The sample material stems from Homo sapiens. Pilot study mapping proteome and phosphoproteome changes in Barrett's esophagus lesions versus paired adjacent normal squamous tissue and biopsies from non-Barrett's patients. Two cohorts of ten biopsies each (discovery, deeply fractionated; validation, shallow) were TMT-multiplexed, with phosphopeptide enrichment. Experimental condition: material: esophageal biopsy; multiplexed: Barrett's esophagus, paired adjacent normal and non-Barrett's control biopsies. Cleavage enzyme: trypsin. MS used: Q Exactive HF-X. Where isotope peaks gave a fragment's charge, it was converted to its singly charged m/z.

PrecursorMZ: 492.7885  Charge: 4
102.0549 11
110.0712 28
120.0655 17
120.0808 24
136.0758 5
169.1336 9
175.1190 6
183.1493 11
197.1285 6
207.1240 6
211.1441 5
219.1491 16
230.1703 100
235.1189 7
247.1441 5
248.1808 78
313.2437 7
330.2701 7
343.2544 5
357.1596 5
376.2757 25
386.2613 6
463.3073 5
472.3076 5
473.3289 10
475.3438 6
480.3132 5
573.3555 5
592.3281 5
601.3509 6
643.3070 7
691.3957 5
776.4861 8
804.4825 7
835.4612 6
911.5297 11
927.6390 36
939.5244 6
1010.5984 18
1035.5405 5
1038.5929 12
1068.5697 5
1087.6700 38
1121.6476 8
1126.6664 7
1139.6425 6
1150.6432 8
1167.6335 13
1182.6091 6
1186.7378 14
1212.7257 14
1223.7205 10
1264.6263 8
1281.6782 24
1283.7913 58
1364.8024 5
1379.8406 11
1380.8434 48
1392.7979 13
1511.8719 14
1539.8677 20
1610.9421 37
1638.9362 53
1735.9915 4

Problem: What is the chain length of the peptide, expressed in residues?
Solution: 13 residues.

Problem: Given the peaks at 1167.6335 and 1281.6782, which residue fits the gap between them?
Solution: The residue mass of asparagine (N) is 114.0429, which matches the gap of 114.0447.

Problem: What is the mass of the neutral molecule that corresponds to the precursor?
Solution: Using (m/z − 1.00728) × 4, the mass is 1967.125 Da.

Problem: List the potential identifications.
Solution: [TMT6plex]-VFQSLPHENK[TMT6plex]PLT
Est. probability: 0.98

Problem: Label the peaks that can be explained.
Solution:
m/z 102.0549: y1-H2O
m/z 110.0712: imm. H
m/z 120.0655: y1
m/z 120.0808: imm. F
m/z 230.1703: intact tag
m/z 601.3509: internal ENK[TMT6plex]
m/z 691.3957: b4
m/z 776.4861: a5
m/z 804.4825: b5
m/z 835.4612: internal PHENK[TMT6plex]
m/z 1010.5984: a7
m/z 1038.5929: b7
m/z 1139.6425: a8
m/z 1167.6335: b8
m/z 1281.6782: b9
m/z 1610.9421: a10
m/z 1638.9362: b10
m/z 1735.9915: b11

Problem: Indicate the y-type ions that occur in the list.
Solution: y1.

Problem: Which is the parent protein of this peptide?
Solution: Cystatin-B (CSTB, P04080), residues 69 to 81.